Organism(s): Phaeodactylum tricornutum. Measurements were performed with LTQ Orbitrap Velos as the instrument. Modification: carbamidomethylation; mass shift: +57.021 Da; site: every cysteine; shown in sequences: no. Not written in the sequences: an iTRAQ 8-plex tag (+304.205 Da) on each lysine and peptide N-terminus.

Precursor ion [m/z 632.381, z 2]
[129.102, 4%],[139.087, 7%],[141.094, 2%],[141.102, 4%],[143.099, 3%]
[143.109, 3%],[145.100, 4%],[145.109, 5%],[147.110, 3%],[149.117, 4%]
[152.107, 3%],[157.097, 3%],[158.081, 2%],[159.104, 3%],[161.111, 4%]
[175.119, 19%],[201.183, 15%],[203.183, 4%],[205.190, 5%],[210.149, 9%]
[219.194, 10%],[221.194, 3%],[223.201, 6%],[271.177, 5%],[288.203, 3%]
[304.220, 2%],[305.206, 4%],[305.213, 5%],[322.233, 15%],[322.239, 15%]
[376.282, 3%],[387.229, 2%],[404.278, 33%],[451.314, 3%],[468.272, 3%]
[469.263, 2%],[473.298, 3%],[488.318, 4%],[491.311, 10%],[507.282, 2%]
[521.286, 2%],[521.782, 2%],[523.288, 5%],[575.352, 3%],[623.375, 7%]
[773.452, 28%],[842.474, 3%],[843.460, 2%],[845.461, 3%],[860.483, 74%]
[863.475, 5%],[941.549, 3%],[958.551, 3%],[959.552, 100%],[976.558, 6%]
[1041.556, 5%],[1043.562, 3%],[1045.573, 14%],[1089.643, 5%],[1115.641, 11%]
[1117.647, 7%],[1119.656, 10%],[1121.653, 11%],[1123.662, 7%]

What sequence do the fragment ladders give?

Precursor m/z = 632.381, charge = 2+, neutral mass = 1262.747 Da.

y ladder, read from the C-terminal end, beginning with water plus a proton (19.018):
y1 175.119: +156.101 = R
y2 288.203: +113.084 = L/I
y4 488.318: +200.115 = tentatively L/I + S, or T + V, order unknown
y5 575.352: +87.034 = S
y7 773.452: +198.100 = tentatively P + T, order unknown
y8 860.483: +87.031 = S
Last y ion to whole peptide (MH+): 403.27 = V with the terminal +304.21

b series, read from the N-terminus, starting from a proton (1.007):
b1 404.278: +403.271 = V with the terminal +304.21
b2 491.311: +87.033 = S
b? 863.475: +372.164 = tentatively W + W
b? 976.558: +113.083 = L/I
b? 1089.643: +113.085 = L/I
Delta mass, final b ion to full peptide (MH+ minus water): 156.10 = R

Joining the ladders at b 863.475 and y 488.318: 87.03 = S

Result: VS{198.100}SSLLR, incomplete where a mass is shown. Read L as L or I.

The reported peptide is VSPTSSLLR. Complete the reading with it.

198.100 = PT (calculated 198.100)
The whole peptide comes to 1262.750 Da, against 1262.747 measured.

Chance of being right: 99%
Matched peaks:
y1 175.119
y2 288.203
y4 488.318
y5 575.352
y7 773.452
y7(2+) 387.229
y8 860.483
b1 404.278
b2 491.311
b6 863.475
b7 976.558
b8 1089.643
y2-NH3 271.177
y8-H2O 842.474
y8-NH3 843.460
b2-H2O 473.298
b6-H2O 845.461
b7-H2O 958.551
a1 376.282
prec-H2O(2+) 623.375
tag ion 305.213